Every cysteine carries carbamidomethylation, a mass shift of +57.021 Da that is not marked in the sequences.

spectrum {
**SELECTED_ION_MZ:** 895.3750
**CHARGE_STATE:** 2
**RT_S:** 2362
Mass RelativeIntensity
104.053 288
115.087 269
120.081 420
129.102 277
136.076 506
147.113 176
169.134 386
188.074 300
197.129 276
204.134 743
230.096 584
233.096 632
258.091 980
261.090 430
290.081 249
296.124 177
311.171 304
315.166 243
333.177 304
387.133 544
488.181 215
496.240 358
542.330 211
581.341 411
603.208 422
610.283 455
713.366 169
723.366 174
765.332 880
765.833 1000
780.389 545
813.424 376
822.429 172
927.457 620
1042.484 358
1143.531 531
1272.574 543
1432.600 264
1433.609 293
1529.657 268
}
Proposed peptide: MEPCETDFGLNYEGK (secure, 99%)
Calculated mass: 1788.7335 Da | Share of listed intensity explained: 81% | Residues the ladder does not order: M1-E2
Fragment matches: y1 (147.113), y2 (204.134), y3 (333.177), y4 (496.240), y5 (610.283), y6 (723.366), y7 (780.389), y8 (927.457), y9 (1042.484), y10 (1143.531), y11 (1272.574), y12 (1432.600), y13 (1529.657), y13²⁺ (765.332), b2 (261.090), y1-H2O (129.102), y3-H2O (315.166), a2 (233.096), PC-CO internal (230.096), PC internal (258.091), CE internal (290.081), EPC internal (387.133), PCET internal (488.181), PCETD internal (603.208), M immonium (104.053), F immonium (120.081), Y immonium (136.076), y13²⁺ iso1 (765.833), y12 iso1 (1433.609)

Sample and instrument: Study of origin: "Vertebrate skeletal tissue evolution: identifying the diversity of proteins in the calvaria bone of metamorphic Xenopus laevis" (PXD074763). The specimen is from Xenopus laevis. Conditions of this sample: material: calvaria bone (frontoparietal); time: stage NF60 (metamorphic tadpole). enzyme=trypsin. Spectra were acquired by HCD fragmentation; the instrument was Q Exactive HF-X.